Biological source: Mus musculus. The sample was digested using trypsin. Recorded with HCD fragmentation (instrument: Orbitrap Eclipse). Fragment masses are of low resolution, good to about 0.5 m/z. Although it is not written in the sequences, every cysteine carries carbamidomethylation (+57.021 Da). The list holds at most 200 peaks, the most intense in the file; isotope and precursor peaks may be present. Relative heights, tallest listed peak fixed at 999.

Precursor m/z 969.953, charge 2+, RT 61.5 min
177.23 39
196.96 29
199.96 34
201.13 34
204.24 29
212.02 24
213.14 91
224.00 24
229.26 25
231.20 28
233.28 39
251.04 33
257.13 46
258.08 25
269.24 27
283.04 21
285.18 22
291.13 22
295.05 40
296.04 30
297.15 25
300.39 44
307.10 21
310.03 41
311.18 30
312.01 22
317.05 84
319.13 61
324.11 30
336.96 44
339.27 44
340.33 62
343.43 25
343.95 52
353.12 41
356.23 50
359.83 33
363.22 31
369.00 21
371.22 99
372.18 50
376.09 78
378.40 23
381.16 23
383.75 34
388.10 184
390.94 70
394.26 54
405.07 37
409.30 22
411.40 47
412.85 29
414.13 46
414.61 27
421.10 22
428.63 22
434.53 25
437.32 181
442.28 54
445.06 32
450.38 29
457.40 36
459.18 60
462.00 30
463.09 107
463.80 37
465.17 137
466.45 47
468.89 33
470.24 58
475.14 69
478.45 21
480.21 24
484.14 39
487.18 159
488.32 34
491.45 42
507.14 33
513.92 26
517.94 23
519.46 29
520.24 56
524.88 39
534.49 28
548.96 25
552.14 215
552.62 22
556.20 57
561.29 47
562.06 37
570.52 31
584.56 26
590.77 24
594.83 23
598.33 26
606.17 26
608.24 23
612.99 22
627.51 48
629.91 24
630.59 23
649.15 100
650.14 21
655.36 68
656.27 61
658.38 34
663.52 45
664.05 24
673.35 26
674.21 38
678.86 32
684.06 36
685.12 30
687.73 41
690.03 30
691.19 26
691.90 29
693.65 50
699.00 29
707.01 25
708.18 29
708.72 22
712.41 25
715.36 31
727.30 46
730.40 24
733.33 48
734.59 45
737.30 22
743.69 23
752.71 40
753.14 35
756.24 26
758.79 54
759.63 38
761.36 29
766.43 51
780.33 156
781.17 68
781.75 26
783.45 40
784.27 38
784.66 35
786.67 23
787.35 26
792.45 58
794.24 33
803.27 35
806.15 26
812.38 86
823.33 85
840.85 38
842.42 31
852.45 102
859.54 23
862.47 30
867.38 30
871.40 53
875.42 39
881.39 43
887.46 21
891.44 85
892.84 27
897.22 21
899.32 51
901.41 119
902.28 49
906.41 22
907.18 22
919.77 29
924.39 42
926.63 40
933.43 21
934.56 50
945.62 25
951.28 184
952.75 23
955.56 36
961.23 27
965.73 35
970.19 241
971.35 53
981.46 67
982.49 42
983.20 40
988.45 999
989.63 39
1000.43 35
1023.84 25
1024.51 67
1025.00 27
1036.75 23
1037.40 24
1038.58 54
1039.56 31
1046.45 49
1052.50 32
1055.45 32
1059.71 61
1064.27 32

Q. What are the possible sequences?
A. MGQAVPAPAGAPPGGQPDYSA (99%)

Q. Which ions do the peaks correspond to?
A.
317.05,b3
371.22,b4-NH3
388.10,b4
487.18,b5
488.32,b5 isotope
552.14,y5
737.30,y7
794.24,y8
823.33,b9
891.44,y9
933.43,b11-H2O
951.28,b11
988.45,y10
989.63,y10 isotope

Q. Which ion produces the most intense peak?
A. The signal at m/z 988.45 corresponds to y10, namely the last 10 residues (PPGGQPDYSA), charge 1+.